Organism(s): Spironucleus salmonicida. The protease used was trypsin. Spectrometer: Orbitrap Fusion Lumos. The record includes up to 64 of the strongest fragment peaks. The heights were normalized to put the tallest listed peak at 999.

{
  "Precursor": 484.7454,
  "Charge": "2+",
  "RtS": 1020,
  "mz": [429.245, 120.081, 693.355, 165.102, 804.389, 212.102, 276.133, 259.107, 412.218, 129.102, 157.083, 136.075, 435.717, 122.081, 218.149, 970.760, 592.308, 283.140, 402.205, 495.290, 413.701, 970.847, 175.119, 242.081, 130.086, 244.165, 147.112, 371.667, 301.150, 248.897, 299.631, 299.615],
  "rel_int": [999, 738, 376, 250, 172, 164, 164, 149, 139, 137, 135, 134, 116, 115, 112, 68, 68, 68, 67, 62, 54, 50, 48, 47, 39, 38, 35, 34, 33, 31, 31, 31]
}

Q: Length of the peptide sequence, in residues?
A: A total of 8 residues.

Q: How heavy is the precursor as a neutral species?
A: (m/z − 1.00728) × 2 = 967.476 Da.

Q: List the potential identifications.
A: FQTYPNAK (99%)

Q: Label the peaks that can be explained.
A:
ion	m/z
imm F	120.08
y1-H2O	129.10
y1-NH3	130.09
imm Y	136.08
y1	147.11
internal PN	212.10
y2	218.15
b2-NH3	259.11
b2	276.13
internal PNA	283.14
y7-H2O++	402.21
y4-NH3	412.22
y4	429.25
y5	592.31
y6	693.36
y7-NH3	804.39

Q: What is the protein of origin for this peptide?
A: Uncharacterized protein (SS50377_18540, V6LDC3), residues 57 to 64.